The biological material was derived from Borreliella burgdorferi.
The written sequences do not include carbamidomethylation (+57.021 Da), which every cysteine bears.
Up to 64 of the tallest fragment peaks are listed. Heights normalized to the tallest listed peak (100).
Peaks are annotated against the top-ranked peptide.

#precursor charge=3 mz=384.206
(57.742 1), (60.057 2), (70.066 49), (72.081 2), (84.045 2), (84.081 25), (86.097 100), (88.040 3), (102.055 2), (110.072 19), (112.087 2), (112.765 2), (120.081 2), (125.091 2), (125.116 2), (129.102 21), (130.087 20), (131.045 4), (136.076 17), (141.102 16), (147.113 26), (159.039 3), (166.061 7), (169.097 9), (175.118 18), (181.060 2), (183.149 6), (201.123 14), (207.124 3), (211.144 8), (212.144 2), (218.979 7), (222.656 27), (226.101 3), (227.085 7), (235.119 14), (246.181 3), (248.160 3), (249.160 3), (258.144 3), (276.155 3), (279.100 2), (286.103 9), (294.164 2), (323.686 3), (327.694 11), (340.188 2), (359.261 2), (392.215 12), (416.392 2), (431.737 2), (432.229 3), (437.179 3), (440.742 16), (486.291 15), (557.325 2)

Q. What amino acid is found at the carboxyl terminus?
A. Arginine, symbol R.

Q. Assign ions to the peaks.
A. 175.12 y1 +R, 222.66 y3++ +LR, 323.69 y5++ +SD, 392.22 y6++ +H, 440.74 y7++ +P, 294.16 y7+++, 431.74 y7-H2O++, 432.23 y7-NH3++, 340.19 a3, 183.15 int. LP-CO, 207.12 int. PH-CO, 211.14 int. LP, 235.12 int. PH, 437.18 int. PHSD, 70.07 imm. P, 86.10 imm. L/I, 88.04 imm. D, 110.07 imm. H, 112.09 imm. R-NH3, 212.14 int. LP isotope

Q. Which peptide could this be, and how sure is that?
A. [Acetyl]-DLPHSDLRR (0.99)